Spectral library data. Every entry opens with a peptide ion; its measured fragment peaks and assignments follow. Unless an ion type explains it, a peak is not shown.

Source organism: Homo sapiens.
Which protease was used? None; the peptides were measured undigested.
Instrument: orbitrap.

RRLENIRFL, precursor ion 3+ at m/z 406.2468
1216.731 <100%> <parent> | 120.081 <79%> <imm. F> | 921.539 <27%> <b7-NH3> | 435.273 <22%> <y3> | 669.380 <20%> <b5> |
754.470 <16%> <a6> | 938.567 <13%> <b7> | 782.466 <12%> <b6> | 555.338 <12%> <b4> | 662.399 <12%> <y5> |
409.268 <9%> <b3-NH3> | 791.444 <8%> <y6> | 538.312 <7%> <b4-NH3> | 548.357 <7%> <y4> | 157.109 <7%> <b2^2> |
527.343 <6%> <a4> | 296.183 <6%> <b2-NH3> | 279.172 <6%> <y2> | 904.523 <5%> <y7> | 652.353 <5%> <b5-NH3> |
641.385 <5%> <a5> | 132.102 <4%> <y1> | 1068.607 <3%> <b8-NH3>
Conf.: confident

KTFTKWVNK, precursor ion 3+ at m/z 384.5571
129.103 <100%> <y1-H2O> | 261.157 <24%> <y2> | 120.081 <20%> <imm. F> | 159.092 <20%> <imm. W> | 546.306 <19%> <y4> |
360.225 <16%> <y3> | 147.113 <13%> <y1> | 130.087 <13%> <y1-NH3> | 230.150 <11%> <b2> | 775.450 <10%> <y6> |
674.400 <6%> <y5> | 213.124 <5%> <b2-NH3> | 265.143 <5%> <y4-NH3^2> | 416.231 <5%> <int. TKW> | 515.302 <3%> <int. TKWV> |
460.255 <3%> <b4-H2O>
Conf.: confident